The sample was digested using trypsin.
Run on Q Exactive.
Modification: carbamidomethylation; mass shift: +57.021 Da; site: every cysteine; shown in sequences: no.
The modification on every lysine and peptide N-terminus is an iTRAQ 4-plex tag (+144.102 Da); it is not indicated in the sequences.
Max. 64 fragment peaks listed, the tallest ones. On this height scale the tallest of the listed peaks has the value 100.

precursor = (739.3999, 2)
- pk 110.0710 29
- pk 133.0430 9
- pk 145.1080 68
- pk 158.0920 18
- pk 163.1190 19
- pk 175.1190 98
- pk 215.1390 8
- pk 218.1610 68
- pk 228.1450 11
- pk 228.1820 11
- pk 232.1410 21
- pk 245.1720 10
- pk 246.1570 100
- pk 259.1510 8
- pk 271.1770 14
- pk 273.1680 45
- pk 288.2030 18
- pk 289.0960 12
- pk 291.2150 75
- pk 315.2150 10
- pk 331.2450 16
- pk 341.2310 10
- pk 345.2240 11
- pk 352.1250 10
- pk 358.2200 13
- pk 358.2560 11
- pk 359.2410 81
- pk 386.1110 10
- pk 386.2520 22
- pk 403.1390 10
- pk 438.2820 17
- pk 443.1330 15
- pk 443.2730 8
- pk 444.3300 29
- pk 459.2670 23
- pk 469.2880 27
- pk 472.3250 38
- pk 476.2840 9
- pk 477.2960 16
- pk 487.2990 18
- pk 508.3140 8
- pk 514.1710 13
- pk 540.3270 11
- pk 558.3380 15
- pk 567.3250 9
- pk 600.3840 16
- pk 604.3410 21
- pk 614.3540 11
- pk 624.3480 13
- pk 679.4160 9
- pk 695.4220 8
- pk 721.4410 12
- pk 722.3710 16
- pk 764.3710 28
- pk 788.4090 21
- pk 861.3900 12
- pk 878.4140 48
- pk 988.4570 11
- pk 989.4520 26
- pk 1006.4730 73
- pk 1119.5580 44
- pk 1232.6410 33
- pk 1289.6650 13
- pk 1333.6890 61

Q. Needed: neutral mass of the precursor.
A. The m/z less the proton mass (1.00728), all multiplied by 2, is 1476.785 Da.

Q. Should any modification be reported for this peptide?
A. No, none to report.

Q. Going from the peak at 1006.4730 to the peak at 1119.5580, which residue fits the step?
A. Gap: 113.0850 | Match: leucine or isoleucine (L/I) | Residue mass: 113.0841

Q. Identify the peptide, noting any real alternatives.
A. TLIQNCGASTIR
Confidence: near certain, 99%

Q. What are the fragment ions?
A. 246.1570 (b1) | 175.1190 (y1) | 359.2410 (b2) | 1006.4730 (y9) | 218.1610 (a1) | 145.1080 (cleaved tag) | 878.4140 (y8) | 1119.5580 (y10) | 472.3250 (b3) | 1232.6410 (y11) | 444.3300 (a3) | 764.3710 (y7) | 989.4520 (y9-NH3) | 604.3410 (y6) | 158.0920 (y1-NH3) | 288.2030 (y2) | 600.3840 (b4) | 331.2450 (a2) | 271.1770 (y2-NH3) | 861.3900 (y8-NH3) | 289.0960 (internal CGA) | 988.4570 (y9-H2O) | 341.2310 (b2-H2O) | 403.1390 (internal QNC) | 476.2840 (y4) | 133.0430 (C(cam) immonium) | 215.1390 (internal TI)

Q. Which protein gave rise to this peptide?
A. T-complex protein 1 subunit gamma (Cct3, P80318), residues 450 to 461.

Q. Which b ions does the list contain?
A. b1, b2, b3 and b4.

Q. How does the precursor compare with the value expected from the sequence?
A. Error +0.8 ppm vs. calculated m/z 739.3993.